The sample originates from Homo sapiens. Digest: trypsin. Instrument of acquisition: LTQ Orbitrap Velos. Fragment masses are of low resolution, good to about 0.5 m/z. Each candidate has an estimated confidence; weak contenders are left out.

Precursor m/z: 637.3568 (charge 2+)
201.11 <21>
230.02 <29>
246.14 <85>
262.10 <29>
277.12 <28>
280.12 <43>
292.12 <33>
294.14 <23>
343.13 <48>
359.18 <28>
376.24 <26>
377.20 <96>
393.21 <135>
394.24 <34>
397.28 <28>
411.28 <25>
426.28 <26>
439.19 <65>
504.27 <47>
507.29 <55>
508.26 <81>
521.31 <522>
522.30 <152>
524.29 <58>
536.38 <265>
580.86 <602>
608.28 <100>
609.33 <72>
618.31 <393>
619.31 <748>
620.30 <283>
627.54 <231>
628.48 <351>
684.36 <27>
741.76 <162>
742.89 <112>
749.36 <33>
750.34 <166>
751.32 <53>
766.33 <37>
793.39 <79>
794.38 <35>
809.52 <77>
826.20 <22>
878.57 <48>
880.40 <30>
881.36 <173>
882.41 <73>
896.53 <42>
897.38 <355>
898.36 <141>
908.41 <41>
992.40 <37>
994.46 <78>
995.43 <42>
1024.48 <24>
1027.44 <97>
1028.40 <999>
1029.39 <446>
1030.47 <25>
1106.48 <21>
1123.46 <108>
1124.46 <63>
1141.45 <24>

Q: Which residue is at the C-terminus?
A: Residue: lysine (K).

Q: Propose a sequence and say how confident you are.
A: IK(+4)MFNQDIEK(+4)
Confidence: almost certain, 99%

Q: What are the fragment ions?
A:
mz,ion
1028.40,y8+
580.86,y9++
1029.39,y8+ iso1
897.38,y7+
628.48,p-H2O++
881.36,b7+
750.34,y6+
898.36,y7+ iso1
393.21,y3+
1123.46,b9+
377.20,b3+
246.14,b2+
508.26,y4+
994.46,b8+
882.41,b7+ iso1
1124.46,b9+ iso1
524.29,b4+
507.29,b4-NH3+
751.32,y6+ iso1
280.12,y2+
995.43,b8+ iso1
766.33,b6+
394.24,y3+ iso1
749.36,b6-NH3+
880.40,y7-NH3+
262.10,y2-H2O+
359.18,b3-H2O+
1106.48,b9-NH3+

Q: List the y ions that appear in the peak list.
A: y2, y3, y4, y6, y7, y8 and y9.

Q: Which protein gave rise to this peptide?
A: Interferon-induced GTP-binding protein Mx2 (MX2, P20592), residues 426 to 435.